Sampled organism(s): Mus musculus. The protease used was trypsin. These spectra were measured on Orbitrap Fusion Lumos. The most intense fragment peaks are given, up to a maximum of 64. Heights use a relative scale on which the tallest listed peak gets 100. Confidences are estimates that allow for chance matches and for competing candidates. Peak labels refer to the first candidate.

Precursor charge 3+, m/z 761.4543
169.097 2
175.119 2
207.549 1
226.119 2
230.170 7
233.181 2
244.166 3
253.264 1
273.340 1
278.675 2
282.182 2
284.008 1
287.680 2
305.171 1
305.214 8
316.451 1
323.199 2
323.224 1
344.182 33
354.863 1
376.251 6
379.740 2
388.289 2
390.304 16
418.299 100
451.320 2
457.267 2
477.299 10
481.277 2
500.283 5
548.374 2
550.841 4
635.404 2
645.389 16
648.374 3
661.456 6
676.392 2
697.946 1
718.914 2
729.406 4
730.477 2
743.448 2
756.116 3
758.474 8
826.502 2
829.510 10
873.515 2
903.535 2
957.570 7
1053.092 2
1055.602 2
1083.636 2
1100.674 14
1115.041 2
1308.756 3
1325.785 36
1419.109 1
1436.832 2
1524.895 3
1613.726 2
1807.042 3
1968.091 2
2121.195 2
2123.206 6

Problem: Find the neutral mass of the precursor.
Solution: 2281.341 Da, which is the difference m/z − 1.00728 multiplied by 3.

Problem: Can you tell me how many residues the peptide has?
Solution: Residue count: 16.

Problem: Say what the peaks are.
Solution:
mz,ion
175.119,y1
500.283,y4
1100.674,y7
550.841,y7^2+
1325.785,y9
1524.895,y11
903.535,y14^2+
376.251,b1
477.299,b2
645.389,b4
758.474,b5
829.510,b6
957.570,b7
1308.756,y9-NH3
718.914,y10-NH3^2+
730.477,a5
282.182,PAL internal
481.277,PALAQ internal
305.214,cleaved tag

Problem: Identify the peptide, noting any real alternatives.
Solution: {"(+304.21)-ATPALAQPQPAK(+304.21)PVER": 0.99}